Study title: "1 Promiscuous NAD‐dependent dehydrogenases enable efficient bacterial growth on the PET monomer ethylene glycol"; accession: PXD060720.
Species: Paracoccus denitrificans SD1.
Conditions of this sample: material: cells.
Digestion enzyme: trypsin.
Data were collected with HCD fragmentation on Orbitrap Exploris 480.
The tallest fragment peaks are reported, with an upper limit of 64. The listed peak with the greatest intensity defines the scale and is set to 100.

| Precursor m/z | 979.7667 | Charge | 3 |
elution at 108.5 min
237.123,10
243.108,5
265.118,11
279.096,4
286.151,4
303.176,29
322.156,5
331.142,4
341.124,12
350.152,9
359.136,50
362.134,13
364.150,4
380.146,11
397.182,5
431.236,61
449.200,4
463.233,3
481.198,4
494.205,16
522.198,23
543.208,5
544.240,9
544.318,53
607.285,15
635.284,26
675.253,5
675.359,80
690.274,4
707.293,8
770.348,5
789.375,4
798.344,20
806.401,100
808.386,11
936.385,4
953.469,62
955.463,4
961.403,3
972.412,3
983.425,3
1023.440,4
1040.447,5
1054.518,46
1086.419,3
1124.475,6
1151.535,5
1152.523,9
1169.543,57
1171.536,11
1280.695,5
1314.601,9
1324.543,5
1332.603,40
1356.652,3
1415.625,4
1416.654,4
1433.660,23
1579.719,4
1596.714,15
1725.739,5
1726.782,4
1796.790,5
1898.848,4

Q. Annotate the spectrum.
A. 303.176 -> y2, 431.236 -> y3, 544.318 -> y4, 675.359 -> y5, 806.401 -> y6, 953.469 -> y7, 1054.518 -> y8, 1169.543 -> y9, 1332.603 -> y10, 1433.660 -> y11, 1596.714 -> y12, 1796.790 -> y14, 359.136 -> b3, 522.198 -> b4, 635.284 -> b5, 798.344 -> b6, 1040.447 -> b8, 286.151 -> y2-NH3, 789.375 -> y6-NH3, 1151.535 -> y9-H2O, 1152.523 -> y9-NH3, 1314.601 -> y10-H2O, 341.124 -> b3-H2O, 1124.475 -> b9-NH3, 1324.543 -> b11-NH3, 331.142 -> a3, 494.205 -> a4, 607.285 -> a5, 770.348 -> a6, 237.123 -> internal YT-CO, 243.108 -> internal NQ, 265.118 -> internal YT, 279.096 -> internal YD, 322.156 -> internal WY-CO, 350.152 -> internal WY, 362.134 -> internal TYD-H2O, 364.150 -> internal AEY, 380.146 -> internal TYD, 463.233 -> internal WYL, 543.208 -> internal YTYD

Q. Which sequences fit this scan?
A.
* GDWYLYNQTAEYTYDTFMMIQQR - high, 99%

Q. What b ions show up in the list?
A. b3, b4, b5, b6 and b8.

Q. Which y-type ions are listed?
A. y2, y3, y4, y5, y6, y7, y8, y9, y10, y11, y12 and y14.

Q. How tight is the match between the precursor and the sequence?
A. Computed m/z 979.7668, giving -0.1 ppm error.

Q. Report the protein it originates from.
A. TRAP dicarboxylate transporter-DctP subunit (Pden_1563, A1B2B9), residues 348 to 370.